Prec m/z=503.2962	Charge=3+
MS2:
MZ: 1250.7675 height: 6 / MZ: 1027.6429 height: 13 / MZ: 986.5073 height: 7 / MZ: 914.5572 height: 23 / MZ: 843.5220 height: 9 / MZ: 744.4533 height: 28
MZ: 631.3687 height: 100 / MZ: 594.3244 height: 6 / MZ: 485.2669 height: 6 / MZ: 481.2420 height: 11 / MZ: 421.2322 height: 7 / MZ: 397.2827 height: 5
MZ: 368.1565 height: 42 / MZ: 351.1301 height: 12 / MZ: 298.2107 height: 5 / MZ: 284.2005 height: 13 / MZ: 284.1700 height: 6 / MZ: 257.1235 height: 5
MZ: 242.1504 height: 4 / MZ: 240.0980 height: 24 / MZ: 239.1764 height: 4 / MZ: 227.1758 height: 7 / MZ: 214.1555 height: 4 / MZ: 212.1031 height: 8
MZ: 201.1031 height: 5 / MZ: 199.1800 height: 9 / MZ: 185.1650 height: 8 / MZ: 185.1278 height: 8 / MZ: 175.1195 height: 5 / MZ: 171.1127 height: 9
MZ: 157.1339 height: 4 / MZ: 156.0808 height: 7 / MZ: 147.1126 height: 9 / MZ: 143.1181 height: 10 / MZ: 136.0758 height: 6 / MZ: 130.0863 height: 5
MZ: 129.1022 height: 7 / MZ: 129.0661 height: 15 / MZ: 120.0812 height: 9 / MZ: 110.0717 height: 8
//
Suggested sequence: [Gln->pyro-Glu]-QQQLLAVIPLHHK
Probability correct: 99%
Elemental formula: C70H114N20O17
Error: -0.2 ppm
Matched intensity: 81%
Species: Arabidopsis thaliana
Observed mass: 1506.867 Da
Explained peaks: 110.0717: immonium H; 129.1022: y1-H2O; 130.0863: y1-NH3; 143.1181: internal-AV-CO; 147.1126: y1; 157.1339: internal-LA-CO; 171.1127: internal-AV; 185.1278: internal-LA; 199.1800: internal-LL-CO; 212.1031: a2; 214.1555: internal-QL-CO; 227.1758: internal-LL; 240.0980: b2; 242.1504: internal-QL; 257.1235: internal-QQ; 284.1700: y2; 298.2107: internal-LLA; 351.1301: b3-NH3; 368.1565: b3; 397.2827: internal-LLAV; 421.2322: y3; 481.2420: b4; 594.3244: b5; 631.3687: y5; 744.4533: y6; 843.5220: y7; 914.5572: y8; 1027.6429: y9

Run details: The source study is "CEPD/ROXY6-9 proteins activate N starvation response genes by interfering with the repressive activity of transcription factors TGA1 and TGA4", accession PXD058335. Species of origin: Arabidopsis thaliana. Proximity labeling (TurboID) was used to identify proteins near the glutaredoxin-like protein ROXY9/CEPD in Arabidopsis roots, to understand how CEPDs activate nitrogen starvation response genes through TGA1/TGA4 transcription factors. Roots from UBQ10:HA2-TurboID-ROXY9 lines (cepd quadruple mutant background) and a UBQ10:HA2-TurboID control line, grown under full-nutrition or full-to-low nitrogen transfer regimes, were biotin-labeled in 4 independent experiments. The sample: strain: Col-0; material: root; treatment: biotin 150 µM, 1 h; extract: streptavidin pull-down of biotinylated proteins. The enzyme used for digestion was trypsin. The mass spectrometer was Q Exactive HF. The peak lists were processed by MaxQuant, which moves fragments of known charge to their 1+ m/z.